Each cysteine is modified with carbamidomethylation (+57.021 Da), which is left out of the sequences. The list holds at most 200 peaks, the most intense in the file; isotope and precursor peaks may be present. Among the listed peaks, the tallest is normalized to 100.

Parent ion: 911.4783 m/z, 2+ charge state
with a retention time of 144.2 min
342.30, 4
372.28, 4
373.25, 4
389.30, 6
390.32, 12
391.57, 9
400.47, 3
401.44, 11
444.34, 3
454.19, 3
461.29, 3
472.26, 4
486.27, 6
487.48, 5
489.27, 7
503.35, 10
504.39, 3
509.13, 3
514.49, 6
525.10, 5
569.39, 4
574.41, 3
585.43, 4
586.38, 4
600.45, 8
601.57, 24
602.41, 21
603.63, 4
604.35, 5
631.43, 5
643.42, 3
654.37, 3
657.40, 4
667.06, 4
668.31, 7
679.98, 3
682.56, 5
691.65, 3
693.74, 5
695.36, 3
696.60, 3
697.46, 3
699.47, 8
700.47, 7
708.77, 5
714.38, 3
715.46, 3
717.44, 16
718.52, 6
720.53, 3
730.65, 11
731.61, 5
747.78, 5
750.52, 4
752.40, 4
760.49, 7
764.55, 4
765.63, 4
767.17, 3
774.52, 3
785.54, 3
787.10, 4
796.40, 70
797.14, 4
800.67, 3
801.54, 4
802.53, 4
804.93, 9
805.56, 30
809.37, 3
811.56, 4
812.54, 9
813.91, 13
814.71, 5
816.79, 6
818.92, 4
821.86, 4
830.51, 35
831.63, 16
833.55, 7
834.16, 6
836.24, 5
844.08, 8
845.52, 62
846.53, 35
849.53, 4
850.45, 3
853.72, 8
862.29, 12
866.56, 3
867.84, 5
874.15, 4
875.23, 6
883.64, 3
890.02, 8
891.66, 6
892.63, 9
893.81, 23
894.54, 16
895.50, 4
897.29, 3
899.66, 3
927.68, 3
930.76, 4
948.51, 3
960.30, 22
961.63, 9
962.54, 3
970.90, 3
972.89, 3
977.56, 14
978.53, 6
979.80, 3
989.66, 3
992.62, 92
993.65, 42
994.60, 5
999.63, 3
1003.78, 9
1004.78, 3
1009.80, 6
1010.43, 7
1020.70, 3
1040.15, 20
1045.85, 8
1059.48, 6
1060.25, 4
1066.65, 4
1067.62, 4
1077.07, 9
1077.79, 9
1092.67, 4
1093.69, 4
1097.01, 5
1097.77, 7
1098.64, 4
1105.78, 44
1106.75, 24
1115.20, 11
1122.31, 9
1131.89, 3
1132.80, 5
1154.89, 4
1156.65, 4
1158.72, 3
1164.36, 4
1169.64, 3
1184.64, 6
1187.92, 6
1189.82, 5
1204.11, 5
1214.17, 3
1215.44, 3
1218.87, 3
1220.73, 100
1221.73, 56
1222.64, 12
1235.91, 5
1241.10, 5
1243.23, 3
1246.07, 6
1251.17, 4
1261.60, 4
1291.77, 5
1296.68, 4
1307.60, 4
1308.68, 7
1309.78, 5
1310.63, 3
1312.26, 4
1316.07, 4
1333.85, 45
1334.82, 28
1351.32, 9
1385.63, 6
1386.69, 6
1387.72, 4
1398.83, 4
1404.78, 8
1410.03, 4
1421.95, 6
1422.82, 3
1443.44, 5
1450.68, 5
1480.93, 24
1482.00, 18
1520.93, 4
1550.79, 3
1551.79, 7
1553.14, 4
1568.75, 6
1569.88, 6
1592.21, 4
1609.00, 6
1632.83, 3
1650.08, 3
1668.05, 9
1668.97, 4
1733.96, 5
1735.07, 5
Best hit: VNQFLDLFDESLFVK(+8.01) (prob. 0.99)
Elemental formula: C80[13C]6H128N16[15N]2O25
Cleavages seen: 13 of 14
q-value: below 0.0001
Species: Staphylococcus aureus
Observed mass: 1820.942 Da
Order not shown by the fragments: F13-V14
Labelled peaks:
342.30	b3
401.44	y3
472.26	b4-NH3
489.27	b4
514.49	y4
574.41	a5
585.43	b5-NH3
601.57	y5
602.41	b5
699.47	b6-H2O
717.44	b6
718.52	b6 M+1
730.65	y6
731.61	y6 M+1
804.93	y13^2
812.54	b7-H2O
830.51	b7
831.63	b7 M+1
845.52	y7
846.53	y7 M+1
862.29	y14^2
977.56	b8
978.53	b8 M+1
992.62	y8
993.65	y8 M+1
1092.67	b9
1105.78	y9
1106.75	y9 M+1
1220.73	y10
1308.68	b11
1309.78	b11 M+1
1333.85	y11
1334.82	y11 M+1
1404.78	b12-NH3
1480.93	y12
1482.00	y12 M+1
1551.79	b13-NH3
1609.00	y13
1668.05	b14
1668.97	b14 M+1

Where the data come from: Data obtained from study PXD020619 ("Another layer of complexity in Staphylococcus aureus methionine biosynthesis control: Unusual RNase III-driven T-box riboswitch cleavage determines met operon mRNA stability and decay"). Sample organism: Staphylococcus aureus subsp. aureus str. Newman. enzyme=trypsin. Peptides were fragmented with CID. Fragment masses are of low resolution, good to about 0.5 m/z.